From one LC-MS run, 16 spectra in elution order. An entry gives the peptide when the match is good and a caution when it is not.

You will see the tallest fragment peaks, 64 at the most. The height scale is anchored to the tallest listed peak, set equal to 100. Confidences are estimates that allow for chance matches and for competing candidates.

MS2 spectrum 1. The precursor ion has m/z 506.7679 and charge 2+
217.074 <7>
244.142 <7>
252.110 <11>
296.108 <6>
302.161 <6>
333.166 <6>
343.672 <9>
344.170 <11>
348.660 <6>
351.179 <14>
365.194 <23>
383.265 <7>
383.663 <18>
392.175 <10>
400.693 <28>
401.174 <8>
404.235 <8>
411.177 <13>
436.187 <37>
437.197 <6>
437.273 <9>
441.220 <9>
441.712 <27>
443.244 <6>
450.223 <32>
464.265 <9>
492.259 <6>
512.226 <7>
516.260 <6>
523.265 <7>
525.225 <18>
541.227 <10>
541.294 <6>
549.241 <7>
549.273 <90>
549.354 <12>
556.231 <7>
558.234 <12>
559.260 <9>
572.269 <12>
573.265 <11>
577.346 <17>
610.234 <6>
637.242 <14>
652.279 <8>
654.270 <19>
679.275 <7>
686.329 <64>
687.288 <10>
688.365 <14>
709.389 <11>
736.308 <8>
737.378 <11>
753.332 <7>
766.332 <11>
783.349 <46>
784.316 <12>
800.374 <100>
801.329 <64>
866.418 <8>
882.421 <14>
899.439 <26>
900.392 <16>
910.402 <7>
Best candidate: HNVIC[Carbamidomethyl]ELK
Chance of being right: 0.60
Also possible: something unlisted - 0.40
Ions assigned:
y4 549.273
b2 252.110
b3 351.179
b4 464.265
b6 753.332
b7 866.418
b3-H2O 333.166
b6-NH3 736.308

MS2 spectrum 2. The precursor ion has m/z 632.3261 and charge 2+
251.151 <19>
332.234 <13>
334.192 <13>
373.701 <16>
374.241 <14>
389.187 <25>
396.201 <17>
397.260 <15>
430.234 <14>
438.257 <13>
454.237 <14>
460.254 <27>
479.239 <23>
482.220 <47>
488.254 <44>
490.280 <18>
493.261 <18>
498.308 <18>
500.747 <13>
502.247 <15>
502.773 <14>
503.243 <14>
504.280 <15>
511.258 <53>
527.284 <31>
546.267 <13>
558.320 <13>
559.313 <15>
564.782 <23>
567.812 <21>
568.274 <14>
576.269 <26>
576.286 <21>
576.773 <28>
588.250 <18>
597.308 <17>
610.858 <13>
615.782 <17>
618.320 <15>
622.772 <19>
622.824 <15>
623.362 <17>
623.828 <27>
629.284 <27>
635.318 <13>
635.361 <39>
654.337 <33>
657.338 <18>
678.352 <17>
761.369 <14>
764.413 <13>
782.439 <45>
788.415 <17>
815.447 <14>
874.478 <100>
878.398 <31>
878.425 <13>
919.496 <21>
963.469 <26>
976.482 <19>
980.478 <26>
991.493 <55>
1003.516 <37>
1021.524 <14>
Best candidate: AC[Carbamidomethyl]IHFHTLHK
Chance of being right: 0.85
Also possible: something unlisted - 0.15
Mods: carbamidomethylation on C2
Ions assigned:
y3 397.260
y4 498.308
y5 635.361
y6 782.439
y7 919.496
y7++ 460.254
b4 482.220
b5 629.284
b8 980.478
y6-H2O 764.413

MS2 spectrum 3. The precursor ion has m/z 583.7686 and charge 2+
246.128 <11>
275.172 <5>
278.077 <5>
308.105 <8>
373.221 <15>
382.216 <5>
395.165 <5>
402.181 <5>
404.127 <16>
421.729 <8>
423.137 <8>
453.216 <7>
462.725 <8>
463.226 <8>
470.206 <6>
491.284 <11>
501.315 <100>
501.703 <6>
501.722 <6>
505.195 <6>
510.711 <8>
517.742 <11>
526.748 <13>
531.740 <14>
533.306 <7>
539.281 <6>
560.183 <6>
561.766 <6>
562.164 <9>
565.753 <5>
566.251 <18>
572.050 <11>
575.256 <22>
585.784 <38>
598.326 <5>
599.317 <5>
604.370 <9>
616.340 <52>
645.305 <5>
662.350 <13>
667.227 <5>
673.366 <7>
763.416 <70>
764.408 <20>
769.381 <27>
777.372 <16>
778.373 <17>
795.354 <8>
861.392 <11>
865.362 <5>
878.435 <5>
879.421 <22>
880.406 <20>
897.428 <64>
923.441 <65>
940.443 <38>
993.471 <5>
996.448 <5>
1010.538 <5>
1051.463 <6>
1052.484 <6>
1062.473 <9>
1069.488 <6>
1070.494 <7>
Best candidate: NEC[Carbamidomethyl]FDPTRK
Chance of being right: 0.95
Mods: carbamidomethylation on C3
Ions assigned:
y4 501.315
y5 616.340
y6 763.416
y6++ 382.216
y7 923.441
y8 1052.484
y8++ 526.748
b3 404.127
b8++ 510.711
y5-H2O 598.326
y5-NH3 599.317
y7-H2O++ 453.216
y8-H2O++ 517.742
b8-H2O++ 501.703
precursor-NH3++ 575.256
int. C[Carbamidomethyl]F 308.105
int. C[Carbamidomethyl]FD 423.137

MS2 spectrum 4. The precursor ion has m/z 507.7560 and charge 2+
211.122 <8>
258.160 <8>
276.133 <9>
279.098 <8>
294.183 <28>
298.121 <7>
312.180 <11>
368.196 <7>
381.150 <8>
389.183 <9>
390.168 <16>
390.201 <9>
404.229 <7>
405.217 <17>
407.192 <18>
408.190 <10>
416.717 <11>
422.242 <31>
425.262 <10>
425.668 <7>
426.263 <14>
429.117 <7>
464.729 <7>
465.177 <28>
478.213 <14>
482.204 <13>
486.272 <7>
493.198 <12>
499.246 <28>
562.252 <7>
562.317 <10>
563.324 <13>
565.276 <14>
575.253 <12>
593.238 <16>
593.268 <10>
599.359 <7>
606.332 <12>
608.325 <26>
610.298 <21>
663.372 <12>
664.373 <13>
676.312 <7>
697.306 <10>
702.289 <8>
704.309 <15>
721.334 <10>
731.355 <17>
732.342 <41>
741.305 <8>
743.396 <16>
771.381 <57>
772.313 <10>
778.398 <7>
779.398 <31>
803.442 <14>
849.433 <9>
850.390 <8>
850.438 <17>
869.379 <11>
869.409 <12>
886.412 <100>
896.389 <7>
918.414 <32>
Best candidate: KDYWQFK
Chance of being right: 0.90
Mods: none
Ions assigned:
y2 294.183
y3 422.242
y4 608.325
y5 771.381
y6 886.412
b3 407.192
b4 593.268
b5 721.334
y3-H2O 404.229
y3-NH3 405.217
y6-NH3 869.379
b3-H2O 389.183
b3-NH3 390.168
b4-H2O 575.253
b5-NH3 704.309
b6-H2O 850.390
a4 565.276
precursor-NH3++ 499.246
int. QF 276.133
int. DY 279.098
int. DYW 465.177
int. YWQ 478.213
int. DYWQ 593.238

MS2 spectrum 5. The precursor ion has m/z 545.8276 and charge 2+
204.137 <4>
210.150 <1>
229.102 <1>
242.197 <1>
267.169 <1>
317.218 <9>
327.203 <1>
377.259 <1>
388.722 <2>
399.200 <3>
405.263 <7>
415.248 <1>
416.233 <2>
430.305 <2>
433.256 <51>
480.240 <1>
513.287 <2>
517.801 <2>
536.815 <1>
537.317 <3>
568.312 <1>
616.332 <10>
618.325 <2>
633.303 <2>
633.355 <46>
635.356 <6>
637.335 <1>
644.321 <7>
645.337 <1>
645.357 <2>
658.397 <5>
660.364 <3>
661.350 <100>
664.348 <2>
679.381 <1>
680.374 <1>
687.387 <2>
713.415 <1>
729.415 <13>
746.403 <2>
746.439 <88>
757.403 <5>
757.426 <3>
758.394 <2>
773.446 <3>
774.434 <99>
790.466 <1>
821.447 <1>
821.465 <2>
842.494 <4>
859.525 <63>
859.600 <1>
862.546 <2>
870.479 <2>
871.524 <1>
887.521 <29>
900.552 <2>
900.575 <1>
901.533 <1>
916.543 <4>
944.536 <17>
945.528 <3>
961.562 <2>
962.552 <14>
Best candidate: RLYPMLIGK
Chance of being right: 0.95
Mods: none
Ions assigned:
y2 204.137
y3 317.218
y4 430.305
y6 658.397
y7 821.465
b3 433.256
b5 661.350
b6 774.434
b7 887.521
b8 944.536
b3-H2O 415.248
b3-NH3 416.233
b4-NH3 513.287
b5-NH3 644.321
b6-NH3 757.403
a2 242.197
a3 405.263
a5 633.355
a6 746.439
a7 859.525
a8 916.543
precursor-H2O++ 536.815
precursor-NH3++ 537.317
int. PM 229.102

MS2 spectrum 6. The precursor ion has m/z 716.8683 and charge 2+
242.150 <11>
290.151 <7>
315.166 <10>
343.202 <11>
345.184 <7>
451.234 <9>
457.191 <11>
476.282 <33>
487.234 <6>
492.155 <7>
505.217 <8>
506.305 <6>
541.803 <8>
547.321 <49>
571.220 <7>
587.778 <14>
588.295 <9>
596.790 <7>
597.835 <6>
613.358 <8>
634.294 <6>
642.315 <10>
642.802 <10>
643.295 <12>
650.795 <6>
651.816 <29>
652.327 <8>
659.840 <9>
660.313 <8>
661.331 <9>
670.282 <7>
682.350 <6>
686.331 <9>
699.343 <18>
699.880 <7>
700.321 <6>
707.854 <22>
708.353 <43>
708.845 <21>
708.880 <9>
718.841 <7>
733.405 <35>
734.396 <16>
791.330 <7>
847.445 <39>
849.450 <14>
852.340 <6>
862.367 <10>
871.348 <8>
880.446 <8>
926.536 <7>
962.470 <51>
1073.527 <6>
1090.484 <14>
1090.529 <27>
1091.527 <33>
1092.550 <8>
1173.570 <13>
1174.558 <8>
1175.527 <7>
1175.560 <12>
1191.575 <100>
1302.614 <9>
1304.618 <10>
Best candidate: IQTQDNWASTLR
Chance of being right: 0.99
Mods: none
Ions assigned:
y4 476.282
y5 547.321
y6 733.405
y7 847.445
y8 962.470
y9 1090.529
y10 1191.575
y11++ 660.313
b2 242.150
b3 343.202
b6 700.321
y10-H2O 1173.570
y10-NH3 1174.558
y10-NH3++ 587.778
y11-NH3 1302.614
y11-NH3++ 651.816
precursor-H2O++ 707.854
precursor-NH3++ 708.353
y9 iso1 1091.527
y10-NH3 iso1 1175.560

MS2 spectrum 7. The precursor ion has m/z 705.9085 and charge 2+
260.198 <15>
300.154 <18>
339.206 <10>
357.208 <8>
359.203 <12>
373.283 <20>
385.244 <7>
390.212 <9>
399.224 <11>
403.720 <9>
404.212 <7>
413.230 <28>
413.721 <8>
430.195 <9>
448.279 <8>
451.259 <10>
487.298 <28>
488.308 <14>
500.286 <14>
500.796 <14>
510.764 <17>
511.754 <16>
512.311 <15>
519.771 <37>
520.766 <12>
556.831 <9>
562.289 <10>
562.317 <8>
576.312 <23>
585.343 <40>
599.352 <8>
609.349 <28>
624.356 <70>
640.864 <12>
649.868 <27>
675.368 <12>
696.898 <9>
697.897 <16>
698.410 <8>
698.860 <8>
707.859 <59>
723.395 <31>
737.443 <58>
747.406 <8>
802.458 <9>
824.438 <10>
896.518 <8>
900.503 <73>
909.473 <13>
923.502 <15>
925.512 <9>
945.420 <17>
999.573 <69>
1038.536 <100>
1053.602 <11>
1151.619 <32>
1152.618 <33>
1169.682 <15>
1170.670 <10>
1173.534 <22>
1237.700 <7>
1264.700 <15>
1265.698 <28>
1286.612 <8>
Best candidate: GRPNALNTVDLLK
Chance of being right: 0.95
Mods: none
Ions assigned:
y2 260.198
y3 373.283
y4 488.308
y7 802.458
y11++ 599.352
b6 609.349
b7 723.395
b8 824.438
b9 923.502
b10 1038.536
b10++ 519.771
b11 1151.619
b11++ 576.312
b12 1264.700
b8-H2O++ 403.720
b8-NH3++ 404.212
b10-H2O++ 510.764
precursor-H2O++ 696.898
int. NTVD 430.195
b11 iso1 1152.618

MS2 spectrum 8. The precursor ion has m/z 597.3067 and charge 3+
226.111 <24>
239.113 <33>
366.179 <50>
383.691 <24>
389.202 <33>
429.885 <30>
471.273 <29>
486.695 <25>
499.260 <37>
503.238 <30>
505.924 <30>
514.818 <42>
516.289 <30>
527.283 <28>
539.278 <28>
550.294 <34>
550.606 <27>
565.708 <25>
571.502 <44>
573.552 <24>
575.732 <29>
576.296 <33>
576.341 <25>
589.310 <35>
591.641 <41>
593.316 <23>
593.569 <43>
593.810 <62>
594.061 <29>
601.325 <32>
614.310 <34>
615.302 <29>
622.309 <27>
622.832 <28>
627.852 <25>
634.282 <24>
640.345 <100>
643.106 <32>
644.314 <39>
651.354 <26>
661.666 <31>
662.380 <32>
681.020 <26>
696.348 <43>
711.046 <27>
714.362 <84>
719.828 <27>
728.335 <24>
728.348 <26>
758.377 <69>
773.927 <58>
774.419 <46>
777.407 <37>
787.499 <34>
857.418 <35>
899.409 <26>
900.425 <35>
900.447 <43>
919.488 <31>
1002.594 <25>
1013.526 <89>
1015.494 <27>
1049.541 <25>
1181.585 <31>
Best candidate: no peptide assigned

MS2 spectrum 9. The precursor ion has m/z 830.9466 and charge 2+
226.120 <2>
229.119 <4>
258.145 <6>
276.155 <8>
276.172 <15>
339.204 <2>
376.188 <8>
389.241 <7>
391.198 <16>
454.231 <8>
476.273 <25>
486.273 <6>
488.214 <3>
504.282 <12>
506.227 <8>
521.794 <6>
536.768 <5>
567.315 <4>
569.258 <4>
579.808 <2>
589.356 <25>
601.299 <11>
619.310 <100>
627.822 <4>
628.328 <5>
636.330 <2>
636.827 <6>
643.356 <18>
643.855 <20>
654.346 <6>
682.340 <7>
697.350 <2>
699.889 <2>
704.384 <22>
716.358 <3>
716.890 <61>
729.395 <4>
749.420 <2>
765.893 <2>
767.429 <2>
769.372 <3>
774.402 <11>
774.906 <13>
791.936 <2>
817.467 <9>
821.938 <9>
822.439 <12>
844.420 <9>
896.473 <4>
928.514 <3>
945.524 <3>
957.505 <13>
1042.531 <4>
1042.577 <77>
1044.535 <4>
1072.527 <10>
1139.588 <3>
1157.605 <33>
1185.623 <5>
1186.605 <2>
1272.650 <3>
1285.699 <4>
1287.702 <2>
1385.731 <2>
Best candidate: LDFKEPQIDVSIEK
Chance of being right: 0.90
Mods: none
Ions assigned:
y2 276.155
y3 389.241
y4 476.273
y10 1157.605
y11 1285.699
y11++ 643.356
y12++ 716.890
y13++ 774.402
b2 229.119
b3 376.188
b4 504.282
b10 1185.623
b11 1272.650
b11++ 636.827
b12 1385.731
y2-H2O 258.145
y10-H2O 1139.588
y13-NH3++ 765.893
b11-H2O++ 627.822
precursor-H2O++ 821.938
precursor-NH3++ 822.439
int. PQI 339.204
int. DFK 391.198
int. PQID 454.231
b11-H2O++ iso1 628.328
y11++ iso1 643.855
y13++ iso1 774.906

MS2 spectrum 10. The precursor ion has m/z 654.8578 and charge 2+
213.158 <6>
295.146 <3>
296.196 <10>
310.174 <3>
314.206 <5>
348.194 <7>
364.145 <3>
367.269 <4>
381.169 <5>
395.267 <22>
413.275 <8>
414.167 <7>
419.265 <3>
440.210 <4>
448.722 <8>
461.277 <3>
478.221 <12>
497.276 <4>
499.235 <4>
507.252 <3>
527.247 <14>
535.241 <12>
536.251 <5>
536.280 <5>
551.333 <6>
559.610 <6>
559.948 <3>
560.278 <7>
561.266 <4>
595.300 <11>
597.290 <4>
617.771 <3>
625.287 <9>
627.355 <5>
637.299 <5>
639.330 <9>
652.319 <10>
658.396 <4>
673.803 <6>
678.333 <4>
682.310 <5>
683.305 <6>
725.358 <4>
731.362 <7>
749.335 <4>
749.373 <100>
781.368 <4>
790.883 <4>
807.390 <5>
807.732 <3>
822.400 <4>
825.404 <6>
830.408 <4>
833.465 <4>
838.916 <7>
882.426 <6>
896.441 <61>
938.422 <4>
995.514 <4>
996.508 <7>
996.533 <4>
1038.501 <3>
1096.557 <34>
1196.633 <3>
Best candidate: not identified

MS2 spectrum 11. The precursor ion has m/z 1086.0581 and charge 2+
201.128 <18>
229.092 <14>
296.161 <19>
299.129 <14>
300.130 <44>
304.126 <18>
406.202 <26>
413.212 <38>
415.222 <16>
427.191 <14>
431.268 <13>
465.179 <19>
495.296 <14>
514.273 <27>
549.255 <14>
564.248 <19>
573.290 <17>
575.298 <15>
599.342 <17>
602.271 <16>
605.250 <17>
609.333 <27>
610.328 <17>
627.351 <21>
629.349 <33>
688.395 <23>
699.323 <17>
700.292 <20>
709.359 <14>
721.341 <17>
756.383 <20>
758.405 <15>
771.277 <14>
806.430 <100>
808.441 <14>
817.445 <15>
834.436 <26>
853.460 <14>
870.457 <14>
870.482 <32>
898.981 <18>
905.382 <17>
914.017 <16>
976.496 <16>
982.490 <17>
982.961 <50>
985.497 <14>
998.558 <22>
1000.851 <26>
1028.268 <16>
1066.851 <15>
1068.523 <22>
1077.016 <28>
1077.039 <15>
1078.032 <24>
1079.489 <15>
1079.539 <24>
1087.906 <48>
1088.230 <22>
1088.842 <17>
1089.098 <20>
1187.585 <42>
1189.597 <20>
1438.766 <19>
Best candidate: none found

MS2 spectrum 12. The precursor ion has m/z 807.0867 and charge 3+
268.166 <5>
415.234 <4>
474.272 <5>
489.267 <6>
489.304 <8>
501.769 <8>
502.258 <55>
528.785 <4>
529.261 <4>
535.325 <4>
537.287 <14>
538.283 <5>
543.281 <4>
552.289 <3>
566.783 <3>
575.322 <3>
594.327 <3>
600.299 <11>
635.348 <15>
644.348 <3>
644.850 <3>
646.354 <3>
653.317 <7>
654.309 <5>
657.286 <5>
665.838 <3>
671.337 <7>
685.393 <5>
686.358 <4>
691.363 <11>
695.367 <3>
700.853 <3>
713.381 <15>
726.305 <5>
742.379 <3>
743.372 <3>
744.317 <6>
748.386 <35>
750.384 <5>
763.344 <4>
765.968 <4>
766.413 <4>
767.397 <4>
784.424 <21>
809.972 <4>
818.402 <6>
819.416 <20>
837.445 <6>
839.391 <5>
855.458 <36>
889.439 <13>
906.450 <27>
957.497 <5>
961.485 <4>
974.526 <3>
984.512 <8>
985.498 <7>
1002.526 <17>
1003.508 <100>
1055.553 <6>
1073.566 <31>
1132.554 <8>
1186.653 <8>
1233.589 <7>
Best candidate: SETRRQTTLLTESSNNINVQK
Chance of being right: 0.75
Also possible: something unlisted - 0.25
Ions assigned:
y7++ 415.234
y9 1003.508
y9++ 502.258
y10 1132.554
y10++ 566.783
y11 1233.589
b9 1073.566
b9++ 537.287
b10 1186.653
b11++ 644.348
y9-H2O 985.498
b9-H2O 1055.553
b9-NH3++ 528.785
b11-H2O++ 635.348
b13-H2O++ 743.372
b17-H2O++ 957.497
b11++ iso1 644.850

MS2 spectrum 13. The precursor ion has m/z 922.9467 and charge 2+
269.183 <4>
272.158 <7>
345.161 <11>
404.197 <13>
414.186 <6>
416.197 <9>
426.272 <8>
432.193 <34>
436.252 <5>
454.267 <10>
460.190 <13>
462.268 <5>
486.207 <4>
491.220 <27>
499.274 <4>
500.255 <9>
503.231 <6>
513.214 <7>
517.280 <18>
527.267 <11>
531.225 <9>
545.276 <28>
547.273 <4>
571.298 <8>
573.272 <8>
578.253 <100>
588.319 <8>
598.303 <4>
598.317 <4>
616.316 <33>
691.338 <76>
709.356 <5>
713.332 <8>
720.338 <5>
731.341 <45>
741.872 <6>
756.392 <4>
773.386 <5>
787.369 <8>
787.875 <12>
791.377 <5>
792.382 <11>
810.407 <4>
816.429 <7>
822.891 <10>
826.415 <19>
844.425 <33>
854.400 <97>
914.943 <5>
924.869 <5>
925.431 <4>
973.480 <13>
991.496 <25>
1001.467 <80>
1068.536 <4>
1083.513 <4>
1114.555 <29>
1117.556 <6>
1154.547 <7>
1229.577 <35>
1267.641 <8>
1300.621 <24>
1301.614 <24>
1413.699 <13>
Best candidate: none found

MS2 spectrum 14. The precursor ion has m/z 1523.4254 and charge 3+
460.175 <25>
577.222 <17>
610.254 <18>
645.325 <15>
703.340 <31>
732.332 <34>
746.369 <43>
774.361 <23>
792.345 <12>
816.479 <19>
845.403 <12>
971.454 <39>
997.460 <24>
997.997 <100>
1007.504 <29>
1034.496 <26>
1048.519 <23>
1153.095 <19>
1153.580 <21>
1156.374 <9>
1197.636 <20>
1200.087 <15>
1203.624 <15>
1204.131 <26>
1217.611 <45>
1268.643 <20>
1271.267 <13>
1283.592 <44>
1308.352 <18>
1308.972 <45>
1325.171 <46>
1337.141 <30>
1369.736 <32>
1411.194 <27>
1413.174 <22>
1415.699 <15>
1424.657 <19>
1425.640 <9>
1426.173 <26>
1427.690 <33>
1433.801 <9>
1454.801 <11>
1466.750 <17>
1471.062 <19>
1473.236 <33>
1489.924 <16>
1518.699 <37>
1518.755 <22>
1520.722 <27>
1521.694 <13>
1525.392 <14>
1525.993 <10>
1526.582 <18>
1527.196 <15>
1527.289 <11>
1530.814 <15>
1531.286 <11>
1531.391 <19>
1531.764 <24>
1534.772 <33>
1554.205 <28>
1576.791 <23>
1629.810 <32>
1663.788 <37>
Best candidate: not identified

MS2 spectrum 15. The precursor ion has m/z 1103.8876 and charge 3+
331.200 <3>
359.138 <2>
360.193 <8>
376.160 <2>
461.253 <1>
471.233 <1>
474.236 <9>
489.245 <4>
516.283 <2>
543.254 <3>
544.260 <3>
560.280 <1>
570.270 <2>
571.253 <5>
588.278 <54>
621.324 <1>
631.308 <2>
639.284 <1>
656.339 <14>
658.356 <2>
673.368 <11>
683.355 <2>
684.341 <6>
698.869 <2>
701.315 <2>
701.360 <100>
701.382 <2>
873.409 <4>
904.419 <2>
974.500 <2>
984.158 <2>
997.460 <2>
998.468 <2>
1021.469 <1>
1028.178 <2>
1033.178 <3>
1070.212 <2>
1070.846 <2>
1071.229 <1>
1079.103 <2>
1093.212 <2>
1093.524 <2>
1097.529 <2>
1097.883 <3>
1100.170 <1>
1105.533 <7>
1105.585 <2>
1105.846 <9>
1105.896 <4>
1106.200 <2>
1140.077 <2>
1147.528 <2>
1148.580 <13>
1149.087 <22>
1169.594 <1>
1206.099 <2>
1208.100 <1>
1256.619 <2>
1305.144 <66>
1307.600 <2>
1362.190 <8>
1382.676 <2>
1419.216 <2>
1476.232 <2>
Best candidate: no reliable match

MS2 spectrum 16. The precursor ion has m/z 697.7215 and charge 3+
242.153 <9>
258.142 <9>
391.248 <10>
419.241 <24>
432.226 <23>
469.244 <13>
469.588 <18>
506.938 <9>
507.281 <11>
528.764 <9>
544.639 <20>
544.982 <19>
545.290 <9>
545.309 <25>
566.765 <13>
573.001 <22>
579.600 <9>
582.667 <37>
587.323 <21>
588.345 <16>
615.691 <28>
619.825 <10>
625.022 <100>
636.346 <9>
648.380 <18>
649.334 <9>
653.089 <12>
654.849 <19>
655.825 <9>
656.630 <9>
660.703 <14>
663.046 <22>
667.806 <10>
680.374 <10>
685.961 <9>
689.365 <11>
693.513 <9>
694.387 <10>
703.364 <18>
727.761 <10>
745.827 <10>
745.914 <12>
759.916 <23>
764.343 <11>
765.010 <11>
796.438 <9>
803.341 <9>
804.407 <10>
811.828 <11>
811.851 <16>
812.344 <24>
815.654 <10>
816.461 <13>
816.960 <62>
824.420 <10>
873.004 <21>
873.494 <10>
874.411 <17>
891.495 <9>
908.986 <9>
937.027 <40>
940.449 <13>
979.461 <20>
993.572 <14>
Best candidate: unidentified

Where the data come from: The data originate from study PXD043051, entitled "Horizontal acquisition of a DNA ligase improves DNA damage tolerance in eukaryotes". The sample comes from Adineta vaga. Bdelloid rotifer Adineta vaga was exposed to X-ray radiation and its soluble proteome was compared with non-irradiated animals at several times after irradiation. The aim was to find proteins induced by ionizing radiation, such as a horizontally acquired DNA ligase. Sample details: material: whole animal soluble protein extract. Enzyme: trypsin. The data come from timsTOF Pro.